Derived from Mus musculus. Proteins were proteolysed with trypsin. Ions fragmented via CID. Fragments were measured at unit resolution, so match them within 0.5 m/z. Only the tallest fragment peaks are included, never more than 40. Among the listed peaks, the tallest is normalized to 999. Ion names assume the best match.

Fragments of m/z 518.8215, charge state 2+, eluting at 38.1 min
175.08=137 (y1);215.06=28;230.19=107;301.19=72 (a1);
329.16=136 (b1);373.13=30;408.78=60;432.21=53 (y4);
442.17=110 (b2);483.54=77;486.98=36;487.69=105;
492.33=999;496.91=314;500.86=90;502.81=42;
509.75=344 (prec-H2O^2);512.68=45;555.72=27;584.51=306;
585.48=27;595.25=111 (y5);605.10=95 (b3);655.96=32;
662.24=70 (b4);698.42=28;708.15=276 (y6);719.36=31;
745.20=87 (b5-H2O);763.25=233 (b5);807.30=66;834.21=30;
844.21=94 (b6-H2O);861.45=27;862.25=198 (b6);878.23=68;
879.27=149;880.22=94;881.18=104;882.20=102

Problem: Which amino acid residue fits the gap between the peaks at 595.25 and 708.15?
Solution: The gap is 112.90, which matches leucine or isoleucine (L/I), residue mass 113.08.

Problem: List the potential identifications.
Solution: [+229.1629]-VLYGTVR, 0.99

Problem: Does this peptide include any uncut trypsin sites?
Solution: Count: 0.

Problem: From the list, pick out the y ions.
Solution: y1, y4, y5 and y6.

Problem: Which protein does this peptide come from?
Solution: 2-aminoethanethiol dioxygenase (Ado, Q6PDY2), residues 111 to 117.